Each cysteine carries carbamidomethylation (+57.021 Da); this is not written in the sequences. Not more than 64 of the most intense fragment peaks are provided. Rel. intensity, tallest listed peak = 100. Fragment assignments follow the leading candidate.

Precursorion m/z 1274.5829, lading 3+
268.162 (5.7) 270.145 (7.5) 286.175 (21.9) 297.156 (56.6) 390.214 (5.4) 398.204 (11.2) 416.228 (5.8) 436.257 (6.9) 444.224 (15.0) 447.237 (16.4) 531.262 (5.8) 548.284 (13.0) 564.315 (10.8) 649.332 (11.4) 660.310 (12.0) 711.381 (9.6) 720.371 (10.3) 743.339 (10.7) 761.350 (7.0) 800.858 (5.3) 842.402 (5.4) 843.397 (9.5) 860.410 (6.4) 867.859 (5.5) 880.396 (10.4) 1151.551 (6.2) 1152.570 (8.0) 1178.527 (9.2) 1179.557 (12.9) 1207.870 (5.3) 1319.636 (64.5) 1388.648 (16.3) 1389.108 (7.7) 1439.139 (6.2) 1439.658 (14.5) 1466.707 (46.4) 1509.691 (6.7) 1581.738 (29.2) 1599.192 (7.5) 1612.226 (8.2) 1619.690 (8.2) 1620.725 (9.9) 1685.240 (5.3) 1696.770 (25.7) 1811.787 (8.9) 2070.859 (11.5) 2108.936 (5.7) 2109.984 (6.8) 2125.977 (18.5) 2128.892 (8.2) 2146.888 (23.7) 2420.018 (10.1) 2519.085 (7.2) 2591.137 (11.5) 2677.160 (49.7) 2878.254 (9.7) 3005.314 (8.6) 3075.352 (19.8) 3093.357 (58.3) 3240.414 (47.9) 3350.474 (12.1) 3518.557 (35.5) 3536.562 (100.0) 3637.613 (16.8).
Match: unassigned

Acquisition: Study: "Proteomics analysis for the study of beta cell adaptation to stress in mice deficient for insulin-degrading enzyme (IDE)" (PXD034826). Derived from Mus musculus. The sample: strain: NOD; material: pancreatic islets. The protease used was trypsin. Instrument | timsTOF. Fragments with a clear isotope pattern were recalculated as singly charged ions.